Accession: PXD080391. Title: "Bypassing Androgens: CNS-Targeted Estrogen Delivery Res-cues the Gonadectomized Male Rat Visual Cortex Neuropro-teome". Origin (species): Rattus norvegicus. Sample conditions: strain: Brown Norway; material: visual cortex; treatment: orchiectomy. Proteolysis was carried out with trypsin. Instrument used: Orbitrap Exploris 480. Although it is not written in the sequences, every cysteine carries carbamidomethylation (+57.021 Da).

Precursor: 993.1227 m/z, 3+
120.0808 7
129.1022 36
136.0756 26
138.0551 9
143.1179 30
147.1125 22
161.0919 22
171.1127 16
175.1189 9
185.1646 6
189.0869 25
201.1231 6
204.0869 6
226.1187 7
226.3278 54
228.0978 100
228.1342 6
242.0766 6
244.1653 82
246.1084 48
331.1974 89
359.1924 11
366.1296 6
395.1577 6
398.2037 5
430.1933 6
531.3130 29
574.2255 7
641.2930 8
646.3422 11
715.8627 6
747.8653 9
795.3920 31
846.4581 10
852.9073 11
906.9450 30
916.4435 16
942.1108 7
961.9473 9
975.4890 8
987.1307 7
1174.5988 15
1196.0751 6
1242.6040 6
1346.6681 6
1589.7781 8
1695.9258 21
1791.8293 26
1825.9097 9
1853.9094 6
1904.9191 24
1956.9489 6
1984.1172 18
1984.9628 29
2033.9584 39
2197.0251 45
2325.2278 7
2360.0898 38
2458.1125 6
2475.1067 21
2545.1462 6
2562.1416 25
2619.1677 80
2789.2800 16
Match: STGLGSDYYELSDSRGN[+0.9840]AQESLDTVSPK
Estimated probability: 0.95
Next best: none in contention
Molecular formula: C124H193N33O52 | Calculated monoisotopic mass: 2976.3472 Da | Bond coverage: 19 of 27
Peak annotations:
| m/z | ion |
|---|---|
| 147.1125 | y1 |
| 244.1653 | y2 |
| 331.1974 | y3 |
| 531.3130 | y5 |
| 646.3422 | y6 |
| 846.4581 | y8 |
| 1174.5988 | y11 |
| 1589.7781 | y15 |
| 795.3920 | y15^2 |
| 852.9073 | y16^2 |
| 1791.8293 | y17 |
| 1904.9191 | y18 |
| 2033.9584 | y19 |
| 2197.0251 | y20 |
| 2360.0898 | y21 |
| 2475.1067 | y22 |
| 2562.1416 | y23 |
| 2619.1677 | y24 |
| 2789.2800 | y26 |
| 189.0869 | b2 |
| 246.1084 | b3 |
| 359.1924 | b4 |
| 129.1022 | y1-18 |
| 228.0978 | b3-18 |
| 398.2037 | b5-18 |
| 161.0919 | a2 |
| 143.1179 | GL-28 internal |
| 171.1127 | GL internal |
| 201.1231 | LS internal |
| 228.1342 | GLG internal |
| 366.1296 | SDY internal |
| 136.0756 | immonium Y |